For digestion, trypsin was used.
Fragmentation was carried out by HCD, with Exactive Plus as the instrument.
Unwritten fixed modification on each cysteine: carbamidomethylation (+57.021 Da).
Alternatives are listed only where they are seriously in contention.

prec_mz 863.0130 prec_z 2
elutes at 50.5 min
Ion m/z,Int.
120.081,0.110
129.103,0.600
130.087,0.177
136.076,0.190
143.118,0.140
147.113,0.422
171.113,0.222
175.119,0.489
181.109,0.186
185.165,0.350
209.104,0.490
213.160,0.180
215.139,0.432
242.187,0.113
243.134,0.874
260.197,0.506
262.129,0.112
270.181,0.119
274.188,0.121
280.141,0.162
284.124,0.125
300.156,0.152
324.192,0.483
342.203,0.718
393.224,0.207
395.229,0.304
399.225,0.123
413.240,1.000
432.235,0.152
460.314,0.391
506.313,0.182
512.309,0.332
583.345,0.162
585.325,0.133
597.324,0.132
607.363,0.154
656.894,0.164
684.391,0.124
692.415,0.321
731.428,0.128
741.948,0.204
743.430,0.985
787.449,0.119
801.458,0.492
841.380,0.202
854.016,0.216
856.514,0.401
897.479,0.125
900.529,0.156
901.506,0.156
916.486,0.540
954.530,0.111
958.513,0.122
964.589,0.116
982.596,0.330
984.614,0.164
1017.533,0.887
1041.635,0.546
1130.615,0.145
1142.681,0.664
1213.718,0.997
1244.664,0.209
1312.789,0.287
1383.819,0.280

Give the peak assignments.
147.11 y1 +K | 260.20 y2 +I | 460.31 y4 +TV | 743.43 y7 +PAD | 856.51 y8 +L | 984.61 y9 +K | 1041.64 y10 +G | 1142.68 y11 +T | 1213.72 y12 +A | 607.36 y12++ | 1312.79 y13 +V | 656.89 y13++ | 1383.82 y14 +A | 692.42 y14++ | 741.95 y15++ +V | 243.13 b2 +EL | 342.20 b3 +V | 413.24 b4 +A | 512.31 b5 +V | 583.35 b6 +A | 684.39 b7 +T | 982.60 b10 +GKL | 129.10 y1-H2O | 130.09 y1-NH3 | 242.19 y2-H2O | 324.19 b3-H2O | 395.23 b4-H2O | 964.59 b10-H2O | 215.14 a2 | 143.12 internal VA-CO | 171.11 internal VA | 185.17 internal LV-CO | 213.16 internal LV | 270.18 internal VAV | 284.12 internal PAD | 597.32 internal PADTVI

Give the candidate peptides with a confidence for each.
ELVAVATGKLPADTVIK
Probability: 0.99
Other candidates: none close
Likely co-fragmented peptide: HAALLKDYVDAM[+15.9949]NLTDNQTAIVR, charge 3, m/z 863.44; its peaks: 175.12 y1 | 209.10 b2 | 274.19 y2 | 280.14 b3 | 393.22 b4 | 801.46 y7 | 916.49 y8 | 1017.53 y9 | 1130.62 y10 | 1244.66 y11